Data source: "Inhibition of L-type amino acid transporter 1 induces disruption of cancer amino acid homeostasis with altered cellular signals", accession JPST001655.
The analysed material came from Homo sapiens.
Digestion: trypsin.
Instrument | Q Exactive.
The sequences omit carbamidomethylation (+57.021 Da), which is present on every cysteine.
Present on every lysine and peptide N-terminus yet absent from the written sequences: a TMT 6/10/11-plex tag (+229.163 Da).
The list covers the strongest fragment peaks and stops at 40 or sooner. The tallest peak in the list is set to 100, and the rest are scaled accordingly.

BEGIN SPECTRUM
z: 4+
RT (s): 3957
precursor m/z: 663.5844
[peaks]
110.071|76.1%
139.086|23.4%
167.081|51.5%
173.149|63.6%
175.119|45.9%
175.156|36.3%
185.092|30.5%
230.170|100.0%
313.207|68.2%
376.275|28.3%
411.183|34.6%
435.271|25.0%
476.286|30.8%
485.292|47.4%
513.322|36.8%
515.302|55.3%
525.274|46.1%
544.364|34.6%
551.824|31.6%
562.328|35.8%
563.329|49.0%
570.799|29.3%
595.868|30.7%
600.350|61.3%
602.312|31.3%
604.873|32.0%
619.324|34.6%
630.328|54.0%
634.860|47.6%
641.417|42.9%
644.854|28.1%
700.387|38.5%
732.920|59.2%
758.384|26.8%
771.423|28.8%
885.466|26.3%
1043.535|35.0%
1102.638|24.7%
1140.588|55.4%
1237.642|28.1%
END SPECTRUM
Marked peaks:
175.12  y1+ +R
435.27  y3+ +LF
563.33  y4+ +Q
700.39  y5+ +H
771.42  y6+ +A
885.47  y7+ +N
1043.54  y9+ +SA
1140.59  y10+ +P
570.80  y10++
1237.64  y11+ +P
619.32  y11++
411.18  b1+ +T(+79.97)
525.27  b5-H3PO4++
602.31  b7-H3PO4++
110.07  immonium H
230.17  intact tag
Top candidate: T(+79.97)PKDS(+79.97)PGIPPSANAHQLFR
Estimated probability: 0.99
Next best: -
Modifications: phosphorylation on T1 and phosphorylation on S5 | Elemental formula: C106[13C]8H183N29[15N]2O37P2 | Calculated mass: 2650.3075 Da | Precursor mass error: +0.4 ppm | Intensity explained: 41% | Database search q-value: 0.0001 | Protein match: Ribosomal protein S6 kinase alpha-3 (RPS6KA3, P51812) | Species: Homo sapiens | Order taken from the database: P2-I8, S11-A12, L17-F18